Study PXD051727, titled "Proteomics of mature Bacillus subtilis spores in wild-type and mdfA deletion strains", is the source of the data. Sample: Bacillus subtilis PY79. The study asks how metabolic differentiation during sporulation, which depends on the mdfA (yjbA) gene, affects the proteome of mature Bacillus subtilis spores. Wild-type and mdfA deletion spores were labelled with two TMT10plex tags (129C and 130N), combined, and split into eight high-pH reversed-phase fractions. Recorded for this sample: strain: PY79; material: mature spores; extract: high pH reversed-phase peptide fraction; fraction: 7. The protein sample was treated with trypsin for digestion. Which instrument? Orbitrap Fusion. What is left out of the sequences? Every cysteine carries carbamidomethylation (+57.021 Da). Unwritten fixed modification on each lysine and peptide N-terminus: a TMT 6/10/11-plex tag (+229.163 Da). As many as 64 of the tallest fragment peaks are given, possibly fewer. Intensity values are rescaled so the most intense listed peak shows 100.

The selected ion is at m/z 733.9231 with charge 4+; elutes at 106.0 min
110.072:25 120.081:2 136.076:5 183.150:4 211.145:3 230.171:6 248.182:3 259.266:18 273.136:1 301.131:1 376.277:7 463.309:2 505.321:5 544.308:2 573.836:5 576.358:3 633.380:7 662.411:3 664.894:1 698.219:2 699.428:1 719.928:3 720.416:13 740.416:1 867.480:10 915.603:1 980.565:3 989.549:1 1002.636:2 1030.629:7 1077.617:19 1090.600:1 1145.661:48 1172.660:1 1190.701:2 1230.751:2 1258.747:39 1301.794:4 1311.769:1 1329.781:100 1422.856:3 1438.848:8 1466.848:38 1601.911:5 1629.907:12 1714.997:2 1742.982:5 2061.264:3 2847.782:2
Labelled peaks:
376.277 y1
505.321 y2
576.358 y3
633.380 y4
720.416 y5
867.480 y6
980.565 y7
1077.617 y8
1190.701 y9
915.603 b5
1030.629 b6
1145.661 b7
1258.747 b8
1329.781 b9
1466.848 b10
1629.907 b11
1742.982 b12
1311.769 b9-H2O
1002.636 a6
1230.751 a8
1301.794 a9
1438.848 a10
1601.911 a11
1714.997 a12
183.150 int. IP-CO
211.145 int. IP
273.136 int. HY-CO
301.131 int. HY
110.072 imm H
120.081 imm F
136.076 imm Y
230.171 tag ion
Suggested sequence: KAGSIDDLAHYIIPLFSGAEK
ID confidence: 0.99
PTMs: only the fixed ones; Elemental formula: C127[13C]12H221N28[15N]3O37; Calculated monoisotopic mass: 2931.6678 Da; Error: -1.5 ppm; Matched intensity: 88%; Bond coverage: 16 of 20; From protein: Uncharacterized protein YjaZ (yjaZ, O31596); Residues: 12-32; Protein's organism: Bacillus subtilis; Precursor neutral mass: 2931.663 Da